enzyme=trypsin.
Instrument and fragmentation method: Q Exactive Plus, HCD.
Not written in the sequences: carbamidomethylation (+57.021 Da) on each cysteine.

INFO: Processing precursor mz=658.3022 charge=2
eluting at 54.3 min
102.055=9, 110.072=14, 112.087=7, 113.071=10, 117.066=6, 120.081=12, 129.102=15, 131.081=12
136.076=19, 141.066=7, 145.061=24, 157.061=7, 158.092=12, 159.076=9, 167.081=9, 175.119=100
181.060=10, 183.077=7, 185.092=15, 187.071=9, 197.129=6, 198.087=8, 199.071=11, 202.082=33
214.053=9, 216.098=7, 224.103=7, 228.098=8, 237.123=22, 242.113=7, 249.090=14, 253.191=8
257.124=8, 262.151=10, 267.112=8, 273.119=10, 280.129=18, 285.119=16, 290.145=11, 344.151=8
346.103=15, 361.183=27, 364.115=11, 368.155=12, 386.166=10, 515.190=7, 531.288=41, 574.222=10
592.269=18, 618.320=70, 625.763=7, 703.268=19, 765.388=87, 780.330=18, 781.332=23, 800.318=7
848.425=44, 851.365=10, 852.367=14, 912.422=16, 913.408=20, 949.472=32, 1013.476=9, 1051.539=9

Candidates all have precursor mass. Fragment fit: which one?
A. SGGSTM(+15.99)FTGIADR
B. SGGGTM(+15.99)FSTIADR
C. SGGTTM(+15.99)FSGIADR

Answer: C (SGGTTM(+15.99)FSGIADR). The b and y ion matches total 6 for A, 5 for B and 10 for C.

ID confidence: 0.99
Assignments:
112.087 immonium R-NH3
117.066 a2
120.081 immonium F
131.081 internal GT-CO
141.066 internal GT-H2O
145.061 b2
158.092 y1-NH3
159.076 internal GT
175.119 y1
187.071 internal AD
198.087 internal GGT-H2O
202.082 b3
216.098 internal GGT
249.090 internal TM(+15.99)
273.119 y2-NH3
285.119 b4-H2O
290.145 y2
361.183 y3
386.166 b5-H2O
531.288 y5
618.320 y6
765.388 y7
848.425 y8-CH4SO
912.422 y8
949.472 y9-CH4SO
1013.476 y9